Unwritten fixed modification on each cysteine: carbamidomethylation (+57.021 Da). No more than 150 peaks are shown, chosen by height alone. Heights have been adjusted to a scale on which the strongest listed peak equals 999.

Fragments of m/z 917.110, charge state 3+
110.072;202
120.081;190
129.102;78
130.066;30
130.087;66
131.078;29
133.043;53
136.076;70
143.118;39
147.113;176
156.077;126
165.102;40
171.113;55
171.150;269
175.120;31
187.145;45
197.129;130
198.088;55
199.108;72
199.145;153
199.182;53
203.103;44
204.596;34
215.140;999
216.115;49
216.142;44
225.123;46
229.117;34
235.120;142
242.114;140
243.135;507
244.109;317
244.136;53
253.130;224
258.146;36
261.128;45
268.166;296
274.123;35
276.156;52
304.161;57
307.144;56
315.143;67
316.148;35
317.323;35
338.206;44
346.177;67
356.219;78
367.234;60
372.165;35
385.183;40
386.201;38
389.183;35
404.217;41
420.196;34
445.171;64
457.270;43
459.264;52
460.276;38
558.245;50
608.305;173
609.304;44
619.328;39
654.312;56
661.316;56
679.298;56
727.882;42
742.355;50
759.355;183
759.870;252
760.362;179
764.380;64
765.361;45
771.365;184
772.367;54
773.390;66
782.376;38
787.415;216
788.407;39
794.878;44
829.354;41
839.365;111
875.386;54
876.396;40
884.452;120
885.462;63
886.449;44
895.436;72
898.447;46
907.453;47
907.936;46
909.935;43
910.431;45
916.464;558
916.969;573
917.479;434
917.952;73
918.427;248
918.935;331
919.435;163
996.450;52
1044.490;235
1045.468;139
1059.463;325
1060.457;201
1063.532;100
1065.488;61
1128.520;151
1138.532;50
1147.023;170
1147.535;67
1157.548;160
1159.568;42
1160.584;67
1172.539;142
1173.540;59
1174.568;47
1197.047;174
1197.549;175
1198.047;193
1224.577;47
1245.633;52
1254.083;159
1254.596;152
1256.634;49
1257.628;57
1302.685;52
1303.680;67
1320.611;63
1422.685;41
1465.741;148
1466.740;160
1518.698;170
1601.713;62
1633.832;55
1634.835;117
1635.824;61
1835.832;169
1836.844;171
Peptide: EILTDNNIPHGQ(deam)CVICLYGFQEK, about even; EILTDNNIPHGQCVICLYGFQEK as its M+1 isotope, less likely; EILTDN(deam)NIPHGQCVICLYGFQEK, less likely; EILTDNN(deam)IPHGQCVICLYGFQEK, less likely
Protein: E3 ubiquitin-protein ligase RNF25 (RNF25, Q96BH1)
Residues: 123-145
Annotation (best match):
- 147.113: y1
- 276.156: y2
- 404.217: y3
- 608.305: y5
- 771.365: y6
- 884.452: y7
- 1044.490: y8
- 1256.634: y10
- 918.935: y15^2
- 1147.023: y19^2
- 1254.083: y21^2
- 243.135: b2
- 356.219: b3
- 457.270: b4
- 129.102: y1-H2O
- 130.087: y1-NH3
- 258.146: y2-H2O
- 386.201: y3-H2O
- 225.123: b2-H2O
- 338.206: b3-H2O
- 782.376: b7-H2O
- 215.140: a2
- 445.171: int TDNN
- 110.072: H immonium
- 120.081: F immonium
- 133.043: C(cam) immonium
- 136.076: Y immonium
- 216.142: a2 13C
- 244.136: b2 13C
- 609.304: y5 13C
- 772.367: y6 13C
- 885.462: y7 13C
- 919.435: y15^2 13C
- 1257.628: y10 13C

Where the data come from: Sample source (organism): Homo sapiens. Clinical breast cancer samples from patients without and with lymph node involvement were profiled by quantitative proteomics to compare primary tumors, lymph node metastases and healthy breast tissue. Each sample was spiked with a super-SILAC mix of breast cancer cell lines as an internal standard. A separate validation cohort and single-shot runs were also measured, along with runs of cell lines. Experimental condition: strain: MCF7; material: cell line. Proteins were digested with trypsin. Fragmentation used: HCD.